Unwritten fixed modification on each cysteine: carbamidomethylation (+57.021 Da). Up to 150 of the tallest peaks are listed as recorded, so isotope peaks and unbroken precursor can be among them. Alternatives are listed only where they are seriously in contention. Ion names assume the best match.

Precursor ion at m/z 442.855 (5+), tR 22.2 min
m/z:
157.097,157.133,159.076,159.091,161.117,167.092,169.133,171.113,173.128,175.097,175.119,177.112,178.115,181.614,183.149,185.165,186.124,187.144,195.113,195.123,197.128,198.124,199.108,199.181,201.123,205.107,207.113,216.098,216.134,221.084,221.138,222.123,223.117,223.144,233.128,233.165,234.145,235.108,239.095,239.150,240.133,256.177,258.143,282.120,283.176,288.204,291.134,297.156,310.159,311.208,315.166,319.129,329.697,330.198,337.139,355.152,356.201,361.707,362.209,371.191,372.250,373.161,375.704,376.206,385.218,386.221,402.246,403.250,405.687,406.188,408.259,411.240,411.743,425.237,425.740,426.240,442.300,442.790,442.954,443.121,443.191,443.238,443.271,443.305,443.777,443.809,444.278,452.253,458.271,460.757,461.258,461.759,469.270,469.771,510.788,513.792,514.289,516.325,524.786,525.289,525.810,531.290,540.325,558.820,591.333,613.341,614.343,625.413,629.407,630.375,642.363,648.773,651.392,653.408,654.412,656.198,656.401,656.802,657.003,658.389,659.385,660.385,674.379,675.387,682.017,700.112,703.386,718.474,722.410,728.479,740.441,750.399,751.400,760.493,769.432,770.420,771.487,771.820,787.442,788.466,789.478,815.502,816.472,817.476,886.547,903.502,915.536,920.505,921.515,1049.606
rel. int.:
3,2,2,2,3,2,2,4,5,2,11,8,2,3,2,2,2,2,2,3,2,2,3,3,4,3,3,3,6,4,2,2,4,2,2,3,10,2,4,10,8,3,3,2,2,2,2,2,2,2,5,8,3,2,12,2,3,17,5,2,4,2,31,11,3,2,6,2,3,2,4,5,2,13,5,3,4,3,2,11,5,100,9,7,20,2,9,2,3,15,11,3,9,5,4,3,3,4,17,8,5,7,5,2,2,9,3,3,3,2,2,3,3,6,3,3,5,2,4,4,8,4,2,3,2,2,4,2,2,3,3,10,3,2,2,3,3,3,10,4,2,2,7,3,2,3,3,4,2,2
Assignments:
m/z 234.145: y2 +SK
m/z 815.502: y7
m/z 408.259: y7++
m/z 886.547: y8 +A
m/z 1049.606: y9 +Y
m/z 256.177: b2 +VR
m/z 613.341: b7
m/z 750.399: b8 +H
m/z 375.704: b8++
m/z 425.237: b9++ +V
m/z 920.505: b10 +A
m/z 460.757: b10++
m/z 524.786: b11++ +Q
m/z 216.134: y2-H2O
m/z 201.123: y4-NH3++
m/z 239.150: b2-NH3
m/z 722.410: a8
m/z 376.206: b8++ M+1
m/z 425.740: b9++ M+1
m/z 426.240: b9++ M+2
m/z 461.258: b10++ M+1
m/z 461.759: b10++ M+2
m/z 525.289: b11++ M+1
m/z 614.343: b7 M+1
m/z 751.400: b8 M+1
m/z 921.515: b10 M+1
Matches:
#1 VRVSGGGHVAQIYAIRQAISK, very strong, 99%
Cleavages seen: 10 of 20; From protein: Small ribosomal subunit protein uS9 (RpS16, Q9W237); Order taken from the database: V1-R2, V3-G7, I15-I19, S20-K21

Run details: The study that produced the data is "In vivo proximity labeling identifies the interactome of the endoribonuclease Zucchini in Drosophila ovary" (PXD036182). The biological source of the sample is Drosophila melanogaster. Sample conditions: material: ovary; genotype: transgenic Zucchini-TurboID; treatment: bait: Zucchini-TurboID; extract: streptavidin-enriched biotinylated peptides. The proteins were cleaved with trypsin. Instrument: Orbitrap Eclipse, HCD.